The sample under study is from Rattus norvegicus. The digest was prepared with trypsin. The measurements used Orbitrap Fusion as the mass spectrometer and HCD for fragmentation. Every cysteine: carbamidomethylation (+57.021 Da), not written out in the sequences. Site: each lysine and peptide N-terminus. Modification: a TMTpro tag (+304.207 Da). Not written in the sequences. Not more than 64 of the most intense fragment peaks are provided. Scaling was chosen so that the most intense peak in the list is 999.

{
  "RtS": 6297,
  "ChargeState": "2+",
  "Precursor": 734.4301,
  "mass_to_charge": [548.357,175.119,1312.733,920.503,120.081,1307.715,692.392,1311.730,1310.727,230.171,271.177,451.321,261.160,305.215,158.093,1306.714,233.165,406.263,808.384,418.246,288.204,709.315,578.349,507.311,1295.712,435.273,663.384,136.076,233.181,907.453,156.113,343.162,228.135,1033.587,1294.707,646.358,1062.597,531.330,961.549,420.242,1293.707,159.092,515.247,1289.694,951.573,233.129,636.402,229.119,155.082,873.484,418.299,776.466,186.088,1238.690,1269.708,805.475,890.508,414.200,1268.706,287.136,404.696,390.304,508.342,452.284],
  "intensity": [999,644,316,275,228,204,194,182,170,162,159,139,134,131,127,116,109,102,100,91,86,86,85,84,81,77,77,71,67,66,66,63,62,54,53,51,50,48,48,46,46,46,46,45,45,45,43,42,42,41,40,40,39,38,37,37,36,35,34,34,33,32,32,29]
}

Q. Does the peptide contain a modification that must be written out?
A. Nope.

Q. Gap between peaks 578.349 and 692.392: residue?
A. Observed difference: 114.043. Matching residue: asparagine (N). Residue mass: 114.043.

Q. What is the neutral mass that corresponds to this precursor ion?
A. 1466.846 Da, i.e. (m/z − 1.00728) × 2.

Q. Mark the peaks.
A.
175.119: y1+
288.204: y2+
435.273: y3+
548.357: y4+
663.384: y5+
776.466: y6+
890.508: y7+
961.549: y8+
1062.597: y9+
406.263: b1+
507.311: b2+
578.349: b3+
692.392: b4+
805.475: b5+
920.503: b6+
1033.587: b7+
158.093: y1-NH3+
271.177: y2-NH3+
418.246: y3-NH3+
531.330: y4-NH3+
646.358: y5-NH3+
873.484: y7-NH3+
186.088: internal AN
228.135: internal NL
229.119: internal LD
233.165: internal LF-CO
261.160: internal LF
287.136: internal TAN
343.162: internal NLD
414.200: internal ANLD
120.081: immonium F
305.215: tag ion

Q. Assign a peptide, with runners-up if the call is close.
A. TTANLDLFLR 0.99

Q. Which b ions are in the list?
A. b1, b2, b3, b4, b5, b6 and b7.

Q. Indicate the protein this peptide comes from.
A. Rap guanine nucleotide exchange factor 4 (Rapgef4, Q9Z1C7), residues 234 to 243.

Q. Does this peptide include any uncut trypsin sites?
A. No site was missed.

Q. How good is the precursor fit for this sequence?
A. The computed m/z is 734.4282; the error is therefore +2.6 ppm.